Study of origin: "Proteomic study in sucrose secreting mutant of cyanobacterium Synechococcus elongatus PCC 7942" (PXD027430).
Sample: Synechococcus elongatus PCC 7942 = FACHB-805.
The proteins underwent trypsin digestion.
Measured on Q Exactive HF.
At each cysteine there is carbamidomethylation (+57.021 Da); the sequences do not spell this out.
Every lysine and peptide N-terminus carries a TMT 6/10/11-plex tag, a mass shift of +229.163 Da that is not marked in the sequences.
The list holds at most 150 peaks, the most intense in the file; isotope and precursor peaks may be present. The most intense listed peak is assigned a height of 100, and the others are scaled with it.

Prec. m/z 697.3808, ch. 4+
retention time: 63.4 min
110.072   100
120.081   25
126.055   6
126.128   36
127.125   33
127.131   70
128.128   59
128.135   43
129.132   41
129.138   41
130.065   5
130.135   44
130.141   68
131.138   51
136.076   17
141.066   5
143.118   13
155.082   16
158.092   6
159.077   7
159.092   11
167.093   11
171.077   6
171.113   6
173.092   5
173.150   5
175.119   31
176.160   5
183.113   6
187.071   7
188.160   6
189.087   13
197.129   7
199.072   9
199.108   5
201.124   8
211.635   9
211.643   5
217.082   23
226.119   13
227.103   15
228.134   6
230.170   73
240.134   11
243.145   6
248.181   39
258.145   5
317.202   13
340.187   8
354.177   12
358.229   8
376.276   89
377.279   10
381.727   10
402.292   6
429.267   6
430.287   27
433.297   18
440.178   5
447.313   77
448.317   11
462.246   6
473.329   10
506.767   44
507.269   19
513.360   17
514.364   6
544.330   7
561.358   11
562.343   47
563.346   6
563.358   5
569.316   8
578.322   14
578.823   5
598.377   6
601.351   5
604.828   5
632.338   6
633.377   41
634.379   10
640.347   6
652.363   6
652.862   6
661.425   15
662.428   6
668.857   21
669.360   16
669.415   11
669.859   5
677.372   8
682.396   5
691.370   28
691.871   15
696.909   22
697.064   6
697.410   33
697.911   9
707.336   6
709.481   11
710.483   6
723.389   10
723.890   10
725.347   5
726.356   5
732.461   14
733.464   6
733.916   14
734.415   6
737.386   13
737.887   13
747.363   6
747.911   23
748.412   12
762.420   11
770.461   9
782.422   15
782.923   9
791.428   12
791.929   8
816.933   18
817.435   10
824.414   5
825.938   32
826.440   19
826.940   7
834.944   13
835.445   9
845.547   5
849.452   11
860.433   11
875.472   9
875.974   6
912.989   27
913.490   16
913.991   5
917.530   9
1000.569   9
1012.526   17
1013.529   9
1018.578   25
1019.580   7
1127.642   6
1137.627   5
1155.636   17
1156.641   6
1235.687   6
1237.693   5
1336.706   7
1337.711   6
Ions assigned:
| m/z | ion |
|---|---|
| 376.276 | y_1 |
| 447.313 | y_2 |
| 562.343 | y_3 |
| 633.377 | y_4 |
| 762.420 | y_5 |
| 849.452 | y_6 |
| 317.202 | b_1 |
| 430.287 | b_2 |
| 598.377 | b_4 |
| 669.415 | b_5 |
| 770.461 | b_6 |
| 917.530 | b_7 |
| 1018.578 | b_8 |
| 1155.636 | b_9 |
| 578.322 | b_9(2+) |
| 691.370 | b_11(2+) |
| 747.911 | b_12(2+) |
| 791.428 | b_13(2+) |
| 834.944 | b_14(2+) |
| 912.989 | b_16(2+) |
| 544.330 | y_3-H2O |
| 1000.569 | b_8-H2O |
| 1137.627 | b_9-H2O |
| 569.316 | b_9-H2O(2+) |
| 782.422 | b_13-H2O(2+) |
| 825.938 | b_14-H2O(2+) |
| 875.472 | b_15-H2O(2+) |
| 402.292 | a_2 |
| 1127.642 | a_9 |
| 143.118 | internal-GL-CO |
| 155.082 | internal-AT-H2O |
| 159.077 | internal-AD-CO |
| 171.113 | internal-GL |
| 173.092 | internal-AT |
| 183.113 | internal-IS-H2O |
| 187.071 | internal-AD |
| 189.087 | internal-SE-CO |
| 199.072 | internal-SE-H2O |
| 199.108 | internal-PE-CO |
| 201.124 | internal-IS |
| 217.082 | internal-SE |
| 227.103 | internal-PE |
| 240.134 | internal-PAA |
| 258.145 | internal-GLS |
| 340.187 | internal-PEI |
| 110.072 | H immonium |
| 120.081 | F immonium |
| 230.170 | tag ion |
| 126.128 | tag reporter |
| 127.125 | tag reporter |
| 127.131 | tag reporter |
| 128.128 | tag reporter |
| 128.135 | tag reporter |
| 129.132 | tag reporter |
| 129.138 | tag reporter |
| 130.135 | tag reporter |
| 130.141 | tag reporter |
| 131.138 | tag reporter |
| 377.279 | y_1 iso1 |
| 448.317 | y_2 iso1 |
| 563.346 | y_3 iso1 |
| 578.823 | b_9(2+) iso1 |
| 634.379 | y_4 iso1 |
| 691.871 | b_11(2+) iso1 |
| 748.412 | b_12(2+) iso1 |
| 782.923 | b_13-H2O(2+) iso1 |
| 791.929 | b_13(2+) iso1 |
| 826.440 | b_14-H2O(2+) iso1 |
| 826.940 | b_14-H2O(2+) iso2 |
| 835.445 | b_14(2+) iso1 |
| 875.974 | b_15-H2O(2+) iso1 |
| 913.490 | b_16(2+) iso1 |
| 913.991 | b_16(2+) iso2 |
| 1019.580 | b_8 iso1 |
| 1156.641 | b_9 iso1 |
Best hit: SIPAATFTHPEISSVGLSEADAK, firm
Chemical formula: C118[13C]8H202N28[15N]2O40 | Backbone bonds with an ion: 19 of 22 | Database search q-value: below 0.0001 | Measured neutral mass: 2785.494 Da | Order not shown by the fragments: P3-A4, P10-E11, V15-G16